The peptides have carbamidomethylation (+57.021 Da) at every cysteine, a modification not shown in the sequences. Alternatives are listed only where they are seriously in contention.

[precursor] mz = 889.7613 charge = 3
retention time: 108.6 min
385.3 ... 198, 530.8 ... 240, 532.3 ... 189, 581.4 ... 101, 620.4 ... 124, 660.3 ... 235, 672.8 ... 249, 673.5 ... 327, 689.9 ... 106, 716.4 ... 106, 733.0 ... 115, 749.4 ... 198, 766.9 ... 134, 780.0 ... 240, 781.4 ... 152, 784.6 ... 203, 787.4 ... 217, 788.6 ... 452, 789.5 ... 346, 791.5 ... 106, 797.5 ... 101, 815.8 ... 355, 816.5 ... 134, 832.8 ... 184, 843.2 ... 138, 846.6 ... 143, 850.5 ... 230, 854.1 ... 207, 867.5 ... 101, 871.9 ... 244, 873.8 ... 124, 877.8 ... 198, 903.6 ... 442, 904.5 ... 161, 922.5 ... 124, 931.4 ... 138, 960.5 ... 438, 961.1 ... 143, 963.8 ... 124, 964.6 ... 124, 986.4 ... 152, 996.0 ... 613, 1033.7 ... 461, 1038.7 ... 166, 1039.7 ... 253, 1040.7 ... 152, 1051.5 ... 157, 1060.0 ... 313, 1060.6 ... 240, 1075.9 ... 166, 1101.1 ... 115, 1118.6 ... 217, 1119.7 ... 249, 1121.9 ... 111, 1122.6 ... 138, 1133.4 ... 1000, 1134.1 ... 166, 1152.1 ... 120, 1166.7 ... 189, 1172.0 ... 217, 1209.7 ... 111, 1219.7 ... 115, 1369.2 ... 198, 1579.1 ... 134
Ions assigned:
y6 673.5
y7 +D 788.6
y9 +SY 1038.7
y11 +GA 1166.7
y15(2+) 854.1
y16(2+) +V 903.6
y17(2+) +L 960.5
y18(2+) +A 996.0
y19(2+) +Q 1060.0
y20(2+) +F 1133.4
b7 749.4
b14(2+) 780.0
b15(2+) +A 815.8
b20(2+) 1118.6
b6-H2O 660.3
b17-H2O(2+) 931.4
b22-H2O(2+) or a11 1209.7
First choice: GDTEFQALVEFIEGASYDQLISGR plus a sodium ion in place of a proton (+21.982 Da), site not determined
Confidence in the match: low

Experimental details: Organism: Trypanosoma brucei brucei TREU927. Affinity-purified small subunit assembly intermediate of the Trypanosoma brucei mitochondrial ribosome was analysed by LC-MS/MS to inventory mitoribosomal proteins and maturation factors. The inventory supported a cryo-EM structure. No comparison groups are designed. Sample conditions: strain: TREU927; material: affinity-purified mitoribosomal small subunit assembly intermediate. The proteins underwent trypsin digestion. Tandem mass spectra were obtained on LTQ Orbitrap Elite. MS2 resolution: low (0.5 m/z tolerance).